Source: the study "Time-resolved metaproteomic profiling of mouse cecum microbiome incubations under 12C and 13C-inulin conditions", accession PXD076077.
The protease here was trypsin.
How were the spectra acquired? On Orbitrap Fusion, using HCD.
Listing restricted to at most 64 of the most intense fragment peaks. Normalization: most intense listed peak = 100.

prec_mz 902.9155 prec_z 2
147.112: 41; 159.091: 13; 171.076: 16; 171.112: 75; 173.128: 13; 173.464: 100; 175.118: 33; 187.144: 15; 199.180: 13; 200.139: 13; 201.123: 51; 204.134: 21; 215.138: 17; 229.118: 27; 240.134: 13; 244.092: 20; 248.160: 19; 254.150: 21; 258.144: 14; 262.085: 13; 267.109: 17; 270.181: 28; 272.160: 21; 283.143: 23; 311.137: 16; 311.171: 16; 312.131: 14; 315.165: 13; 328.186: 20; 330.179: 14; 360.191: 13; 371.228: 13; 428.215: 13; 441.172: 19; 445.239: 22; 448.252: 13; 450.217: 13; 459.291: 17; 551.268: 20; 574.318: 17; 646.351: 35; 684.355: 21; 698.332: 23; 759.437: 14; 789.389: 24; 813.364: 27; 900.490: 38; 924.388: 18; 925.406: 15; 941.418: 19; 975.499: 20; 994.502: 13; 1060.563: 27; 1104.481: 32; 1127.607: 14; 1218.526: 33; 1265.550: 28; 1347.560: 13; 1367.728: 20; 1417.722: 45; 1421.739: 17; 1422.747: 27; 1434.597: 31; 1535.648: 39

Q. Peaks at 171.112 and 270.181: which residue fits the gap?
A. Taking the difference yields 99.069, in agreement with valine (V), residue mass 99.068.

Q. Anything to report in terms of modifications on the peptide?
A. None to report.

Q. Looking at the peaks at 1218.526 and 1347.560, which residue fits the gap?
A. The spacing of 129.034 matches glutamate (E), whose residue mass is 129.043.

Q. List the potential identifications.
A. VAVTSENYQDFTDSTK
Estimated probability: 99%

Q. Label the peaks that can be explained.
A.
- y1, 147.112
- b2, 171.112
- y2, 248.160
- AVT-H2O internal, 254.150
- b3, 270.181
- AVT internal, 272.160
- b4, 371.228
- y4, 450.217
- y5, 551.268
- y6, 698.332
- y7, 813.364
- y8-NH3, 924.388
- y8, 941.418
- y9, 1104.481
- y10, 1218.526
- y11, 1347.560
- y12, 1434.597
- y13, 1535.648

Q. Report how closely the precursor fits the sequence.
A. The theoretical value, m/z 902.9154, yields a relative error of +0.1 ppm.